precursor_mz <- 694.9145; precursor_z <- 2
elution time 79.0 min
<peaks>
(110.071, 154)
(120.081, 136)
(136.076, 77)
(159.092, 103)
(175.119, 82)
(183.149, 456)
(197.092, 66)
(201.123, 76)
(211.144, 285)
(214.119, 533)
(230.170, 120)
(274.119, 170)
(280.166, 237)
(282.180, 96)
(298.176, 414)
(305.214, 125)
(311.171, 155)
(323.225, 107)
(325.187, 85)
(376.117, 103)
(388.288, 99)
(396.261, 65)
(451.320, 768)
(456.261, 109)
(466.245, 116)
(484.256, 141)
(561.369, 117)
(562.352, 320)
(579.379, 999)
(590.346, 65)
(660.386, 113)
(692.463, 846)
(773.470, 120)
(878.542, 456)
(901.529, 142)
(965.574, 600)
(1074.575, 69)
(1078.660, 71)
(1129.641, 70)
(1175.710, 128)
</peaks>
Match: VNPLSWIQK[+304.2071], 99%
Modifications: a TMTpro tag on K9; Monoisotopic mass: 1387.8148 Da; Matched intensity: 80%; Backbone bonds with an ion: 7 of 8; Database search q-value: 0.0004; Observed mass: 1387.814 Da; Order not shown by the fragments: V1-N2
Annotation:
  451.320 y1
  579.379 y2
  692.463 y3
  878.542 y4
  965.574 y5
  1078.660 y6
  1175.710 y7
  214.119 b2
  311.171 b3
  561.369 y2-H2O
  562.352 y2-NH3
  197.092 b2-NH3
  183.149 int(PL-CO)
  201.123 int(LS)
  211.144 int(PL)
  274.119 int(SW)
  280.166 int(PLS-H2O)
  298.176 int(PLS)
  325.187 int(NPL)
  484.256 int(PLSW)
  159.092 immonium W
  305.214 cleaved tag

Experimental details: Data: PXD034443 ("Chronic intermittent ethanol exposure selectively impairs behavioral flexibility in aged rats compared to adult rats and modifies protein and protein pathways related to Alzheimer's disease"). The sample was taken from Rattus norvegicus. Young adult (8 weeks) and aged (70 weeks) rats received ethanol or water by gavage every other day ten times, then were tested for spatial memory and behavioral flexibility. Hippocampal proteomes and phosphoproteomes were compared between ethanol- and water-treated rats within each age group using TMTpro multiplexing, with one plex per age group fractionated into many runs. Recorded for this sample: material: hippocampus; time: young adult (8 weeks old at start); tmt mix: ethanol gavage and water gavage rats; fraction: 16. Digestion of the proteins employed trypsin. Instrument: Q Exactive HF.